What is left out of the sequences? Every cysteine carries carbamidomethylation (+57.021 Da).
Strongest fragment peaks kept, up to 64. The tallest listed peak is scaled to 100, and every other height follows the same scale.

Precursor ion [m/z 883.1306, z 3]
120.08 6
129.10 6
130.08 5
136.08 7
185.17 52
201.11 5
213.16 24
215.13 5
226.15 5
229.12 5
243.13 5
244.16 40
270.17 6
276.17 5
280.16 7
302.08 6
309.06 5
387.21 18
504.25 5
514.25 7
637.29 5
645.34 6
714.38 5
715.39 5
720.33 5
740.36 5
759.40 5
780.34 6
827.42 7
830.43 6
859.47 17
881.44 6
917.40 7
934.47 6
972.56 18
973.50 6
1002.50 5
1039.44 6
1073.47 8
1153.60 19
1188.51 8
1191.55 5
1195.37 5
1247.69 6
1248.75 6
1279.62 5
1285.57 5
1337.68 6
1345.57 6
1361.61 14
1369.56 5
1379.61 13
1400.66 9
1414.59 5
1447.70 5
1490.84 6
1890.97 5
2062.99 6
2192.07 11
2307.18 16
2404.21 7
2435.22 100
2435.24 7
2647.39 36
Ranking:
1. VIEGDLTEHYKDFKLTIQCIPK [0.90]
PTMs: only the fixed ones
Calculated mass: 2646.3727 Da
Share of listed intensity explained: 56%
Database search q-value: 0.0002
Protein: MLP-like protein 43 isoform X2 (E5676_scaffold577G00060, A0A5D3DIZ6)
Protein positions: 87-108
Measured neutral mass: 2646.370 Da
Matched peaks: Imm-F = 120.08 | y1-H2O+ = 129.10 | Imm-Y = 136.08 | a2+ = 185.17 | b2+ = 213.16 | y2-H2O+ = 226.15 | internal IE = 243.13 | y2+ = 244.16 | b5+ = 514.25 | y5+ = 645.34 | y7+ = 859.47 | y8+ = 972.56 | y16-NH3++ = 1002.50 | y19++ = 1153.60 | b12+ = 1400.66 | y12+ = 1490.84 | b20+ = 2404.21 | y20+ = 2435.22 | p+ = 2647.39

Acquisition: The specimen is from Cucumis melo var. momordica. Phloem sap EVs purified, processed by automated SP3 on carboxylate magnetic beads, trypsin digested; nanoLC C18 60 min gradient on TripleTOF 6600plus, data-dependent acquisition. Sample conditions: material: phloem sap extracellular vesicles. Peptides were generated by digestion with trypsin. The spectra were recorded on TripleTOF 5600.